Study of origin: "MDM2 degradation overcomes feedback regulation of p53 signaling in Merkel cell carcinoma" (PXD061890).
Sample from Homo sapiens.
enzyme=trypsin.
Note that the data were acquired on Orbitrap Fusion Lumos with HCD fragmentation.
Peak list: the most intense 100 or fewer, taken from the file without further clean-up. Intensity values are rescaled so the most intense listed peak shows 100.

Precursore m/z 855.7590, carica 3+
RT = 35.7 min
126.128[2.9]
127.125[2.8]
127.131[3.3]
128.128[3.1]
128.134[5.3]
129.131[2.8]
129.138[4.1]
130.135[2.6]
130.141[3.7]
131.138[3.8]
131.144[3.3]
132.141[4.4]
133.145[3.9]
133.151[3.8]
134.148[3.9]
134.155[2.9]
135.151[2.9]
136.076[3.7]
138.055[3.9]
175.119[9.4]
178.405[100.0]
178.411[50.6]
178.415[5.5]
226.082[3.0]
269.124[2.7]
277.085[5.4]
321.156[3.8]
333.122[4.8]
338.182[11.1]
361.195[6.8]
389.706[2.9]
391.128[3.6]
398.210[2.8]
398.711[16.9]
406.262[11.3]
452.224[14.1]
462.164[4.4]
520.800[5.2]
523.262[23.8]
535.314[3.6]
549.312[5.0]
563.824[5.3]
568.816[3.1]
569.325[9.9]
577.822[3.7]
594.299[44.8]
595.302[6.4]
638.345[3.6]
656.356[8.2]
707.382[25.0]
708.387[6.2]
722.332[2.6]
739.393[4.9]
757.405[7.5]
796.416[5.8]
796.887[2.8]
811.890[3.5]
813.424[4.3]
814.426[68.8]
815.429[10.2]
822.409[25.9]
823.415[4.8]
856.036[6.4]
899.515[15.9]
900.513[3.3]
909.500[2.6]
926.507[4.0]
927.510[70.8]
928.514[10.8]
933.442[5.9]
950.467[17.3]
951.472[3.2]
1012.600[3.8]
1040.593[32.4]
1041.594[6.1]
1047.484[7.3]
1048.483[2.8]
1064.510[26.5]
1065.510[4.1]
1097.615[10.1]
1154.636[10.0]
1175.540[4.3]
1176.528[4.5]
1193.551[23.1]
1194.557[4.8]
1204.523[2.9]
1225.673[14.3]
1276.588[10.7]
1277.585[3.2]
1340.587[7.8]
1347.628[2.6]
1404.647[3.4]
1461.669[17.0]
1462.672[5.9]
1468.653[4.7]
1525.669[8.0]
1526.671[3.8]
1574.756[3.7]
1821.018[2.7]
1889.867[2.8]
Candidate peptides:
- (+304.21)-TYSTGLLGGAM(+15.99)ENQDIAANYR	high, 99%
Chemical formula: C103[13C]7H174N28[15N]2O38S; Intensity explained: 75%; Bond coverage: 20 of 20; Protein: DDB1- and CUL4-associated factor 1 (DCAF1, Q9Y4B6); Protein's organism: Homo sapiens; Observed mass: 2564.255 Da; Order taken from the database: none
Explained peaks:
126.128	reporter ion
127.125	reporter ion
127.131	reporter ion
128.128	reporter ion
128.134	reporter ion
129.131	reporter ion
129.138	reporter ion
130.135	reporter ion
130.141	reporter ion
131.138	reporter ion
131.144	reporter ion
132.141	reporter ion
133.145	reporter ion
133.151	reporter ion
134.148	reporter ion
134.155	reporter ion
135.151	reporter ion
136.076	imm(Y)
175.119	y1
277.085	int M(+15.99)E
321.156	y2-NH3
333.122	int GGAM(+15.99)
338.182	y2
391.128	int M(+15.99)EN
406.262	b1
452.224	y3
462.164	int AM(+15.99)EN
523.262	y4
569.325	b2
594.299	y5
595.302	y5 iso1
638.345	b3-H2O
656.356	b3
707.382	y6
708.387	y6 iso1
739.393	b4-H2O
757.405	b4
796.416	b5-H2O
814.426	b5
815.429	b5 iso1
822.409	y7
823.415	y7 iso1
899.515	a6
900.513	a6 iso1
909.500	b6-H2O
927.510	b6
928.514	b6 iso1
933.442	y8-NH3
950.467	y8
951.472	y8 iso1
1012.600	a7
1040.593	b7
1041.594	b7 iso1
1047.484	y9-NH3
1048.483	y9-NH3 iso1
1064.510	y9
1065.510	y9 iso1
1097.615	b8
1154.636	b9
1175.540	y10-H2O
1176.528	y10-NH3
1193.551	y10
1194.557	y10 iso1
1225.673	b10
1276.588	y11-CH4SO
1277.585	y11-CH4SO iso1
1340.587	y11
1347.628	y12-CH4SO
1404.647	y13-CH4SO
1461.669	y14-CH4SO
1462.672	y14-CH4SO iso1
1468.653	y13
1525.669	y14
1526.671	y14 iso1
1574.756	y15-CH4SO